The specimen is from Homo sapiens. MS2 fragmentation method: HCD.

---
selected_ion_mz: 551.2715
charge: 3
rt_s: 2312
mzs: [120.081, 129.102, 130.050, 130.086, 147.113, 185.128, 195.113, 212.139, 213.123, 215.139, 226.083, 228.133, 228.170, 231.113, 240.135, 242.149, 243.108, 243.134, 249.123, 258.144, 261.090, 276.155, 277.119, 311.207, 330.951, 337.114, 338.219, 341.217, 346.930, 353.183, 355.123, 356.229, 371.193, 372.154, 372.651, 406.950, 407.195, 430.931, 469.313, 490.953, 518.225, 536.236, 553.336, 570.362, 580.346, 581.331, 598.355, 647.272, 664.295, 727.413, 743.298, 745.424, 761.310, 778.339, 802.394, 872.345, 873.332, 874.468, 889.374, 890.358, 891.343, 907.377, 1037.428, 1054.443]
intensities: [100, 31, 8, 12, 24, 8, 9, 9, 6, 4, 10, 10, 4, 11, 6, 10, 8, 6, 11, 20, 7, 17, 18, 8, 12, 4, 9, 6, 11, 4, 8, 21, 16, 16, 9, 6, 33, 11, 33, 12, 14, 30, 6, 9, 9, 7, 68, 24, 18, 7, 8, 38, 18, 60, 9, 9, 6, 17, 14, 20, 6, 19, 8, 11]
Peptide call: KVQLEFENQEMEK
Match probability: 99%
Alternatives: none in contention
Formula: C71H114N18O25S | From protein: Zinc finger B-box domain-containing protein 1 (ZBBX, A8MT70) | Precursor neutral mass: 1650.793 Da | Order not fixed by the main ion series: K1-V2
Peak annotations: 120.081: immonium F; 129.102: y1-H2O; 130.086: y1-NH3; 147.113: y1; 215.139: int. LE-CO; 228.133: int. VQ; 228.170: b2; 242.149: int. QL; 243.108: int. NQ; 243.134: int. LE; 249.123: int. EF-CO; 258.144: y2-H2O; 261.090: int. EM; 276.155: y2; 277.119: int. EF; 338.219: b3-H2O; 341.217: int. VQL; 353.183: int. QLE-H2O; 356.229: b3; 371.193: int. QLE; 407.195: y3; 469.313: b4; 518.225: y4-H2O; 536.236: y4; 570.362: a5; 580.346: b5-H2O; 581.331: b5-NH3; 598.355: b5; 647.272: y5-NH3; 664.295: y5; 727.413: b6-H2O; 745.424: b6; 761.310: y6-NH3; 778.339: y6; 874.468: b7; 889.374: y7-H2O; 890.358: y7-NH3; 907.377: y7; 1037.428: y8-NH3; 1054.443: y8